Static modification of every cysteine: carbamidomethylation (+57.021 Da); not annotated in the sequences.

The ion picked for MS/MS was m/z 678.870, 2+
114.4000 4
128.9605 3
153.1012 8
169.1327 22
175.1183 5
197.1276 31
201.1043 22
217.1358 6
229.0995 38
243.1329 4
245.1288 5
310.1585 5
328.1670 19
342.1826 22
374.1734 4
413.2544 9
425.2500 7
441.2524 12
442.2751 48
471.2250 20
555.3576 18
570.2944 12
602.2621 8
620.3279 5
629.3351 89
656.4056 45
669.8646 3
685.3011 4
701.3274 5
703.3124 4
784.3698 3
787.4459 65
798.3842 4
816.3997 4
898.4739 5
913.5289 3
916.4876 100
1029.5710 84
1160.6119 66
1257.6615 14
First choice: VPMLEMTLPGLR
Match probability: 0.99
Modifications: none; Formula: C60H105N15O16S2; Calculated mass: 1355.7305 Da; Backbone bonds with an ion: 9 of 11; Source protein: Sulfotransferase 1B1 (SULT1B1, O43704); Residues: 79-90; Organism: Homo sapiens; Neutral mass: 1355.725 Da
Fragment assignments:
114.4000 4 unknown
128.9605 3 unknown
153.1012 8 unknown
169.1327 22 a2
175.1183 5 y1
197.1276 31 b2
201.1043 22 internal-PM-28
217.1358 6 internal-ML-28
229.0995 38 internal-PM
243.1329 4 internal-LE
245.1288 5 internal-ML
310.1585 5 b3-18
328.1670 19 b3
342.1826 22 internal-PML
374.1734 4 internal-MLE
413.2544 9 a4
425.2500 7 y4-17
441.2524 12 b4
442.2751 48 y4
471.2250 20 internal-PMLE
555.3576 18 y5
570.2944 12 b5
602.2621 8 internal-PMLEM
620.3279 5 y11-18(2+)
629.3351 89 y11(2+)
656.4056 45 y6
669.8646 3 precursor-18(2+)
685.3011 4 unknown
701.3274 5 b6
703.3124 4 internal-PMLEMT
784.3698 3 b7-18
787.4459 65 y7
798.3842 4 unknown
816.3997 4 unknown
898.4739 5 y8-18
913.5289 3 unknown
916.4876 100 y8
1029.5710 84 y9
1160.6119 66 y10
1257.6615 14 y11

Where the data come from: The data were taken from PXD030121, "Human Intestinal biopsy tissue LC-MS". The sample material stems from Homo sapiens. Experimental condition: material: colon biopsy tissue; clinical group: severe ulcerative colitis; treatment: none (no infliximab history). Proteolysis was carried out with trypsin. Which instrument and fragmentation? Orbitrap Exploris 480 and HCD.